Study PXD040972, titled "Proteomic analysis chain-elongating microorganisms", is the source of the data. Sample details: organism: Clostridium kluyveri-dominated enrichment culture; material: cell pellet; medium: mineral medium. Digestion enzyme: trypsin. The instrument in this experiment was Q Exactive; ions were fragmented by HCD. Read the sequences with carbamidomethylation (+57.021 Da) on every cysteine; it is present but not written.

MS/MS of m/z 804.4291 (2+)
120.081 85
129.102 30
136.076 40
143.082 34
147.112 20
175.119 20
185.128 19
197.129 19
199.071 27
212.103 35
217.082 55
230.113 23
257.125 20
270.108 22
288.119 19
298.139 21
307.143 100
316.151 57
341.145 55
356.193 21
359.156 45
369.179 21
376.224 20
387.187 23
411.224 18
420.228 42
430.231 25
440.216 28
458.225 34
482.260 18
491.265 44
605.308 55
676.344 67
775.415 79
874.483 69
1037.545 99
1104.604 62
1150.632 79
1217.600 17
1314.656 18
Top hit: AASEVLYVVANALCK - 0.99
Calculated mass: 1606.8389 Da
Matched intensity: 83%
Backbone bonds with an ion: 13 of 14
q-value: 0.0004
Observed mass: 1606.844 Da
Identified fragments: y1-H2O 129.102; imm Y 136.076; b2 143.082; y1 147.112; AL internal 185.128; SE-H2O internal 199.071; b3-H2O 212.103; SE internal 217.082; b3 230.113; ANA internal 257.125; ASE-H2O internal 270.108; ASE internal 288.119; SEV-H2O internal 298.139; y2 307.143; SEV internal 316.151; b4-H2O 341.145; VANA internal 356.193; b4 359.156; VLY internal 376.224; ASEV internal 387.187; y3 420.228; a5 430.231; b5-H2O 440.216; b5 458.225; y4 491.265; y5 605.308; y6 676.344; y7 775.415; y8 874.483; y9 1037.545; y10 1150.632